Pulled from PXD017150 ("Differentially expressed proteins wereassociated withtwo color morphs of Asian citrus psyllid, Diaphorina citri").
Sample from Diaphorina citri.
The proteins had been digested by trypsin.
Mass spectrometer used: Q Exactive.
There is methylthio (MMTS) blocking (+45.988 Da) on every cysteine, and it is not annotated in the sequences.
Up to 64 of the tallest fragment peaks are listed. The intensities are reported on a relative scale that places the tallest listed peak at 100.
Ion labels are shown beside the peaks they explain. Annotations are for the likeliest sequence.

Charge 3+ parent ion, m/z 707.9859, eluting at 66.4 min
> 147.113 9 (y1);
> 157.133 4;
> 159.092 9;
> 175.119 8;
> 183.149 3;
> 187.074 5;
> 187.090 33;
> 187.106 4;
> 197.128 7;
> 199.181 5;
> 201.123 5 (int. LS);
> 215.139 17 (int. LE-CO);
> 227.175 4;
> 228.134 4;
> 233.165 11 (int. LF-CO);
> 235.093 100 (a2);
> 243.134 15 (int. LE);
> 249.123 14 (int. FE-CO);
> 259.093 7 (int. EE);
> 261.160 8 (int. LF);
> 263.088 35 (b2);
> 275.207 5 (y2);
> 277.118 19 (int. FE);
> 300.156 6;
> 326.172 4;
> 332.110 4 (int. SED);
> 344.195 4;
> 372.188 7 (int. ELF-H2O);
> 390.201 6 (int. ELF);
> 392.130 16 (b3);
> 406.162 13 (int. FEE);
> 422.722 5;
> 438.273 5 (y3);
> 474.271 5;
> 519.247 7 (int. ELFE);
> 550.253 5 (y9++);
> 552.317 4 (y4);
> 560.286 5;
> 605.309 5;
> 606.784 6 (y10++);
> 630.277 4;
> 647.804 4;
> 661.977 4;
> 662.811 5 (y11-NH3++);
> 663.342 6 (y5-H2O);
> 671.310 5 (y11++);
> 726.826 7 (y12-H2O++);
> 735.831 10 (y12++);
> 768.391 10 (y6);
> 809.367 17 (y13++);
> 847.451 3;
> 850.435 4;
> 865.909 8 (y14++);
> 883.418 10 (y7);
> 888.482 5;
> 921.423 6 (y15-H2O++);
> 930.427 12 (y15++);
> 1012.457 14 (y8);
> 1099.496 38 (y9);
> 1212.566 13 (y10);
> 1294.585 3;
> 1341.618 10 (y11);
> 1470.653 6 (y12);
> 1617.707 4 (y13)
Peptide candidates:
  CLELFEELSEDSENYKK (near certain)
Modifications: only the fixed ones; Formula: C91H140N20O34S2; Error: +3.6 ppm; Matched intensity: 77%; Backbone bonds with an ion: 14 of 16; Residues the ladder does not order: C1-L2, S12-E13